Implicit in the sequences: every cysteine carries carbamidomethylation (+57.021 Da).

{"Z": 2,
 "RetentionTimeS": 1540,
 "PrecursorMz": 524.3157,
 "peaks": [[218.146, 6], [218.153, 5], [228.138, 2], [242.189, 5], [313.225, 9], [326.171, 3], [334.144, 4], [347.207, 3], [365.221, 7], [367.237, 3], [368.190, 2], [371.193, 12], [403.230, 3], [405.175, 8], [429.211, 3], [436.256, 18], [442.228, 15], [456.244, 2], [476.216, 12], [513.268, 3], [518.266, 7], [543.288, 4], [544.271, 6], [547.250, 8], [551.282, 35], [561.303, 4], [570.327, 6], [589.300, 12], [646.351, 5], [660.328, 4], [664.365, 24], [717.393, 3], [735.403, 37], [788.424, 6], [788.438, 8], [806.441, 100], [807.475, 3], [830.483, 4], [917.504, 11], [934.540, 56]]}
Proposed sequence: LKAAIDAFAK, 99%
Modified residues: none | Calculated mass: 1046.6124 Da | Backbone bonds with an ion: 8 of 9 | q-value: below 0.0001 | Source protein: ATP synthase subunit alpha (atpA, Q57B86) | Neutral mass: 1046.617 Da
Ions assigned: 218.153 -> y2; 242.189 -> b2; 313.225 -> b3; 334.144 -> int. DAF; 347.207 -> y3-H2O; 365.221 -> y3; 367.237 -> b4-NH3; 371.193 -> int. AAID; 436.256 -> y4; 551.282 -> y5; 646.351 -> y6-H2O; 664.365 -> y6; 717.393 -> y7-H2O; 735.403 -> y7; 788.424 -> y8-H2O; 806.441 -> y8; 830.483 -> b8; 917.504 -> y9-NH3; 934.540 -> y9

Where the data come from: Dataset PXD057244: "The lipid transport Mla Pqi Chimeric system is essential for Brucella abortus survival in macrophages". Sample: Brucella abortus. Sample details: material: cell lysate; extract: Strep-tag affinity pull-down of MpcA (MagStrep XT beads). Proteolytic enzyme: trypsin. Measurements were performed with timsTOF Pro as the instrument.